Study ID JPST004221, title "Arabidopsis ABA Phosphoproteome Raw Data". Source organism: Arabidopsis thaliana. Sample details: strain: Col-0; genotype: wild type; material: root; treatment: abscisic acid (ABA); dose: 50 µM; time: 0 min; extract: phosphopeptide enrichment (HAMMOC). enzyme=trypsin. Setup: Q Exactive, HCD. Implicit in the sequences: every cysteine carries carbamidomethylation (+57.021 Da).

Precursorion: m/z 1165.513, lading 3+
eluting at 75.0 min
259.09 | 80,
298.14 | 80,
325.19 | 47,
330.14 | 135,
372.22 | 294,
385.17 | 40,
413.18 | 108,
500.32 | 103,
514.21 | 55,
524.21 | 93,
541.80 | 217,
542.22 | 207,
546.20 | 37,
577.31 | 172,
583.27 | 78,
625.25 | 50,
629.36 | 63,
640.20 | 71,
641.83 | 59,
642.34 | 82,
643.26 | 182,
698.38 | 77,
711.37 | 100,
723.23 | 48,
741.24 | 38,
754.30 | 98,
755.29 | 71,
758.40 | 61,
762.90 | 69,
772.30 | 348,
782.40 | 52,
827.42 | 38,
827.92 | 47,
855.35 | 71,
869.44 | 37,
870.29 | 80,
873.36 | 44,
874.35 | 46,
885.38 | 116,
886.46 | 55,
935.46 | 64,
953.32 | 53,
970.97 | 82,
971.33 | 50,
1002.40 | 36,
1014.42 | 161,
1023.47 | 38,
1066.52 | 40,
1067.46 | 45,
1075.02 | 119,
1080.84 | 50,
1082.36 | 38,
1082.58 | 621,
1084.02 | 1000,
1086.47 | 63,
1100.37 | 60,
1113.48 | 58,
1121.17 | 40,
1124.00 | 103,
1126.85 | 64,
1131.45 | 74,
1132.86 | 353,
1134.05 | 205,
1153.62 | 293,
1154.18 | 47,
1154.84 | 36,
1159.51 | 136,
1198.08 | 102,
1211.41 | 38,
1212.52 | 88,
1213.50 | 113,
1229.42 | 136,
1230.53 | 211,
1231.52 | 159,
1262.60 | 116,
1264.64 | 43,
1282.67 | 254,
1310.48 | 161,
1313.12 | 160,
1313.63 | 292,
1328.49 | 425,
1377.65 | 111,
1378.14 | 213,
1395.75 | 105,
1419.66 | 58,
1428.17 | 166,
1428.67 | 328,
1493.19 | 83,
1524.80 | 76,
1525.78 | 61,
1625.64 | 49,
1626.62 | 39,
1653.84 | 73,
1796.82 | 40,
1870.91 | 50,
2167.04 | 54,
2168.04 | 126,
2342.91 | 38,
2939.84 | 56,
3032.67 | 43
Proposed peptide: TGGNT(ph)ETETEEVPEASEEEIEAPVQEEKPQK
Confidence: medium, 80%
Alternatives: T(ph)GGNTETETEEVPEASEEEIEAPVQEEKPQK [very low, 20%]
The site of the modification is ambiguous.
Labelled peaks for the first candidate:
internal EE 259.09
internal PEA 298.14
internal PVQ 325.19
b4 330.14
y3 372.22
internal PEAS 385.17
b5-H3PO4 413.18
y4 500.32
internal PEASE 514.21
y9²⁺ 541.80
b6-H3PO4 542.22
y10²⁺ 577.31
internal PVQEE 583.27
y5 629.36
b6 640.20
y11²⁺ 641.83
y11²⁺ iso1 642.34
b7-H3PO4 643.26
y12²⁺ 698.38
internal PVQEEK 711.37
b7-H2O 723.23
b7 741.24
y6 758.40
y13²⁺ 762.90
b8-H3PO4 772.30
y14²⁺ 827.42
y14²⁺ iso1 827.92
y7-NH3 869.44
b8 870.29
b9-H3PO4 873.36
y7 886.46
y16²⁺ 935.46
b9-H2O 953.32
y17²⁺ 970.97
b9 971.33
b10-H3PO4 1002.40
y19-H2O²⁺ 1075.02
b10-H2O 1082.36
y9 1082.58
y19²⁺ 1084.02
b10 1100.37
b11-H3PO4 1131.45
p-H3PO4³⁺ 1132.86
y10 1153.62
p-H2O³⁺ 1159.51
y21²⁺ 1198.08
b11-H2O 1211.41
b11 1229.42
y22²⁺ 1262.60
y11-H2O 1264.64
y11 1282.67
b12-H2O 1310.48
y23²⁺ 1313.12
y23²⁺ iso1 1313.63
b12 1328.49
y24²⁺ 1377.65
y24²⁺ iso1 1378.14
y12 1395.75
y25-NH3²⁺ 1419.66
y25²⁺ 1428.17
y25²⁺ iso1 1428.67
y13 1524.80
y14 1653.84
y19 2167.04
y19 iso1 2168.04